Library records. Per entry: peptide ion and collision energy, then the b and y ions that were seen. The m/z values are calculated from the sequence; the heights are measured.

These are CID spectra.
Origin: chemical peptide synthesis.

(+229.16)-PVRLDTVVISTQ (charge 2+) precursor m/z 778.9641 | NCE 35
248.124 7 y2
335.156 5 y3
426.291 2 b2
448.240 5 y4
456.279 6 b6++
505.813 23 b7++
547.309 5 y5
555.348 84 b8++
582.393 4 b3
611.890 100 b9++
646.377 46 y6
655.406 33 b10++
695.477 2 b4
705.930 25 b11++
747.425 6 y7
810.503 34 b5
911.551 5 b6
1010.620 29 b7
1109.688 52 b8
1131.637 2 y10
1222.772 51 b9
1309.804 19 b10
1410.852 8 b11

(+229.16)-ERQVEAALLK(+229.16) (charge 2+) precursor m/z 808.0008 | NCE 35
359.213 8 b1
376.276 62 y1
471.764 4 b6++
489.360 33 y2
507.283 8 b7++
515.314 17 b2
563.825 14 b8++
602.444 20 y3
620.367 14 b9++
628.898 100 y9++
643.372 4 b3
673.481 17 y4
742.441 11 b4
744.518 75 y5
871.484 60 b5
873.561 12 y6
942.521 8 b6
972.629 13 y7
1013.558 16 b7
1100.688 22 y8
1126.642 30 b8
1239.726 63 b9
1256.789 7 y9

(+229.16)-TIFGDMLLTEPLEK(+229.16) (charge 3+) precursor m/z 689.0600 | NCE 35
358.231 34 y4++
376.276 21 y1
422.753 4 y5++
444.302 1 b2
473.276 9 y6++
505.318 16 y2
529.818 4 y7++
586.360 2 y8++
591.370 1 b3
618.402 6 y3
648.392 1 b4
651.881 3 y9++
715.455 100 y4
763.419 2 b5
844.498 10 y5
894.459 5 b6
945.545 10 y6
1007.543 11 b7
1120.627 7 b8
1221.675 5 b9
1350.718 14 b10

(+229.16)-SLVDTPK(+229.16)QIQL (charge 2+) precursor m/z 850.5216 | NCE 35
317.202 8 b1
429.784 1 y5++
430.286 15 b2
501.303 4 y4
529.355 16 b3
586.348 1 y8++
600.374 7 b7++
644.382 100 b4
664.403 46 b8++
720.945 36 b9++
745.429 16 b5
784.974 52 b10++
858.561 2 y5
955.614 31 y6
1056.661 74 y7
1171.688 22 y8
1199.740 3 b7
1270.757 10 y9
1327.799 2 b8
1383.841 5 y10
1440.883 2 b9

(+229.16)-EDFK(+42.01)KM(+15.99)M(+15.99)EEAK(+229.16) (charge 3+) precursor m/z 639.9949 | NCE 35
353.203 2 y4++
359.213 3 b1
376.276 63 y1
396.210 2 b4++
426.720 24 y5++
447.313 100 y2
460.258 13 b5++
474.240 1 b2
500.238 33 y6++
533.776 16 b6++
576.355 85 y3
607.293 36 b7++
621.308 43 b3
649.338 3 y8++
671.815 23 b8++
705.398 57 y4
722.872 4 y9++
736.336 32 b9++
771.854 14 b10++
780.386 1 y10++
852.433 24 y5
919.509 12 b5
999.469 12 y6
1066.544 4 b6

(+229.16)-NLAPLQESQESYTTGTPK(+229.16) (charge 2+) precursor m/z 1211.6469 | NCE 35
344.213 11 b1
376.276 9 y1
457.297 44 b2
473.328 81 y2
528.334 93 b3
574.376 6 y3
606.819 3 y9++
625.387 6 b4
631.398 26 y4
714.364 6 y11++
732.445 24 y5
738.471 14 b5
833.493 39 y6
866.530 23 b6
899.457 3 y14++
947.983 14 y15++
983.502 4 y16++
995.572 41 b7
996.556 29 y7
1040.044 3 y17++
1082.604 14 b8
1083.588 49 y8
1212.631 3 y9
1339.706 36 b10
1340.690 23 y10
1426.738 13 b11
1427.722 41 y11
1556.764 23 y12
1589.801 19 b12
1684.823 11 y13
1690.849 16 b13
1791.896 9 b14
1797.907 4 y14
1848.918 9 b15
1894.960 100 y15
1949.965 37 b16
1965.997 20 y16

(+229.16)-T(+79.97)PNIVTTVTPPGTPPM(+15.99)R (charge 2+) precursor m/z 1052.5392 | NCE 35
411.184 62 b1
485.245 3 y9++
516.260 14 y4
617.308 3 y5
622.280 9 b3
635.827 3 y12++
674.329 12 y6
685.361 2 y13++
735.364 24 b4
741.903 4 y14++
771.382 10 y7
798.924 2 y15++
834.432 33 b5
847.451 5 y16++
868.435 86 y8
935.480 17 b6
969.482 41 y9
1036.528 12 b7
1068.551 7 y10
1135.596 11 b8
1169.598 20 y11
1236.644 14 b9
1270.646 29 y12
1333.697 3 b10
1369.714 25 y13
1430.749 2 b11
1482.798 4 y14
1487.771 5 b12
1588.818 2 b13
1693.894 100 y16
1929.959 5 b16

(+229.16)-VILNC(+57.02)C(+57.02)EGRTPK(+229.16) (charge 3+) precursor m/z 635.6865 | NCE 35
188.642 1 y1++
237.168 3 y2++
287.692 1 y3++
329.239 25 b1
376.276 24 y1
394.253 45 y5++
442.323 21 b2
458.774 4 y6++
473.328 47 y2
538.790 4 y7++
555.407 20 b3
574.376 20 y3
618.805 11 y8++
666.342 25 b9++
669.450 15 b4
675.826 17 y9++
716.866 11 b10++
730.477 1 y4
732.368 39 y10++
765.392 11 b11++
787.499 7 y5
788.910 100 y11++
829.480 23 b5
989.511 7 b6
1076.572 1 y7
1118.554 16 b7
1175.575 3 b8

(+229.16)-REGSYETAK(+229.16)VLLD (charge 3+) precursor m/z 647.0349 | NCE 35
247.129 8 y2
330.187 4 b4++
476.240 58 b6++
494.816 100 y7++
559.337 12 y8++
562.283 12 b8++
572.335 4 b3
640.869 50 y9++
712.895 8 y11++
740.912 71 b9++
777.417 8 y12++
790.446 75 b10++
816.539 21 y5
846.988 83 b11++
887.576 12 y6
903.530 4 b12++
951.473 8 b6
988.624 12 y7

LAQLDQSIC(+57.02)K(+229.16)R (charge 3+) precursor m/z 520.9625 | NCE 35
175.119 27 y1
510.795 18 y6++
669.357 9 b6
692.407 100 y3
693.884 82 b10++

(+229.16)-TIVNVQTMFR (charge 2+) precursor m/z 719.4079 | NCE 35
322.187 4 y2
331.218 45 b1
444.302 58 b2
448.226 3 y7++
453.228 10 y3
543.370 52 b3
554.276 10 y4
657.413 70 b4
682.334 27 y5
756.482 58 b5
781.403 20 y6
884.540 41 b6
895.445 80 y7
985.588 32 b7
994.514 100 y8
1107.598 77 y9
1116.628 21 b8
1263.697 28 b9

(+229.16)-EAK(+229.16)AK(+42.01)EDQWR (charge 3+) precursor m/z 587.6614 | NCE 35
175.119 3 y1
359.213 8 b1
361.198 3 y2
394.258 5 b3++
429.776 5 b4++
430.250 8 b2
489.257 71 y3
514.829 15 b5++
579.350 17 b6++
604.284 10 y4
636.864 100 b7++
666.367 5 y8++
700.893 51 b8++
701.886 42 y9++
733.326 3 y5
787.508 2 b3
793.933 14 b9++
903.432 3 y6
974.469 4 y7